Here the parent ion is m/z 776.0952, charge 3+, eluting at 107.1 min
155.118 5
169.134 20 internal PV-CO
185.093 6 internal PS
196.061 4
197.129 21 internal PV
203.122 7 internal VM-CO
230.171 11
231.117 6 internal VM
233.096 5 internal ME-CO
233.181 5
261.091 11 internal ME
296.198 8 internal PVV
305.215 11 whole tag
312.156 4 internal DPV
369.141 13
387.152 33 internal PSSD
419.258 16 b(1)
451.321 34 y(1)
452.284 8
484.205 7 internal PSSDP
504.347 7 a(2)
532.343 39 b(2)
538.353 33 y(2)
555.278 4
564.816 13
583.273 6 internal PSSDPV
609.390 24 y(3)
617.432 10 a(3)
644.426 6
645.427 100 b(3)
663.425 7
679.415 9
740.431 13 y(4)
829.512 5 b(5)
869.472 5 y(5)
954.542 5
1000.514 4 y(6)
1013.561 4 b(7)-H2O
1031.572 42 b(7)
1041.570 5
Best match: [+304.2071]-NLLPSSDPVVMEMASK[+304.2071]
How sure: secure
Other possibilities: n/a
Mods: a TMTpro tag on the N-terminus and a TMTpro tag on K16; Theoretical neutral mass: 2325.2569 Da; Share of listed intensity explained: 84%; Backbone bonds with an ion: 11 of 15; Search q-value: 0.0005; Protein match: Serine/threonine-protein kinase mTOR (Mtor, P42346); Protein positions: 113-128; Order taken from the database: P4-S5, S6-D7, P8-V10

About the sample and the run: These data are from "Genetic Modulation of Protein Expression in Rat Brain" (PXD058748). The origin of the sample is Rattus norvegicus. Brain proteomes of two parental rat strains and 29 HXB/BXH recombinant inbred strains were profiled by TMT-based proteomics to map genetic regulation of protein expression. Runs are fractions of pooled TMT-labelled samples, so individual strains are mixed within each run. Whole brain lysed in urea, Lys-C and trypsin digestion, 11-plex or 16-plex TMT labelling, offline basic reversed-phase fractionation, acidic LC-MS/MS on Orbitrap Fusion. Conditions of this sample: material: whole brain. Proteins were cut into peptides with trypsin. MS/MS on Orbitrap Fusion, fragmentation by HCD.